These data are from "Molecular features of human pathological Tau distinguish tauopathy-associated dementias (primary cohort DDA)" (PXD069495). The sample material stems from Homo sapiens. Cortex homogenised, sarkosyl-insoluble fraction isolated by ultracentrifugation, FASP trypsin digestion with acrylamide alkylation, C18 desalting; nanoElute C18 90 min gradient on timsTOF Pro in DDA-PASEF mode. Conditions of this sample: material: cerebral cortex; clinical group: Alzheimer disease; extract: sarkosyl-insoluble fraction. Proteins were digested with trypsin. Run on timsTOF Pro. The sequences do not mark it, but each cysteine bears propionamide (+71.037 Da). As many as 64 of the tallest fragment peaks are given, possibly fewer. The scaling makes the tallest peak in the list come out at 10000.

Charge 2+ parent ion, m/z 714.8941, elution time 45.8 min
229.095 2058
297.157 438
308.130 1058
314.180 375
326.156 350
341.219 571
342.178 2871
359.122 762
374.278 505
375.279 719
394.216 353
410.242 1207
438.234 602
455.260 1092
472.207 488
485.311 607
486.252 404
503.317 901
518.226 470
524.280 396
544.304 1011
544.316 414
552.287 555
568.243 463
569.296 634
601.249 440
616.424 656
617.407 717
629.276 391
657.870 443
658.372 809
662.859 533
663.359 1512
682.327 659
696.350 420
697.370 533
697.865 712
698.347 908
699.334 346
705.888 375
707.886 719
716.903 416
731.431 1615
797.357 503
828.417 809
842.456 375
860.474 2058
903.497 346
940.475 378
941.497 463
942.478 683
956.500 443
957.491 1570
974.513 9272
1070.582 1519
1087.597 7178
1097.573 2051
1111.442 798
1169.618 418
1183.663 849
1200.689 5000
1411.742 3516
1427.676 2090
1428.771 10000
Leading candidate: NNLLNEDLEKVK
Confidence: 99%
Modified residues: none
Share of listed intensity explained: 67%
Bonds covered: 8 of 11
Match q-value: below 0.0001
From protein: Protein kinase C and casein kinase substrate in neurons protein 1 (PACSIN1, Q9BY11)
Residues: 103-114
Protein's organism: Homo sapiens
Stretches of unproven order: D7-L8, K10-K12
Labelled peaks: y3 +KVK 374.28, y4 +E 503.32, y6 +DL 731.43, y7 +E 860.47, y8 +N 974.51, y9 +L 1087.60, y9++ 544.30, y10 +L 1200.69, y11++ +N 657.87, b2 +NN 229.10, b3 +L 342.18, b4 +L 455.26, b5 +N 569.30, b6 +E 698.35, y4-H2O 485.31, y7-H2O 842.46, y8-H2O 956.50, y8-NH3 957.49, y9-NH3 1070.58, y10-NH3 1183.66, b4-NH3 438.23, b5-NH3 552.29, a3 314.18, parent-H2O++ 705.89, parent 1428.77, int NLL 341.22, int NED 359.12, int LNED 472.21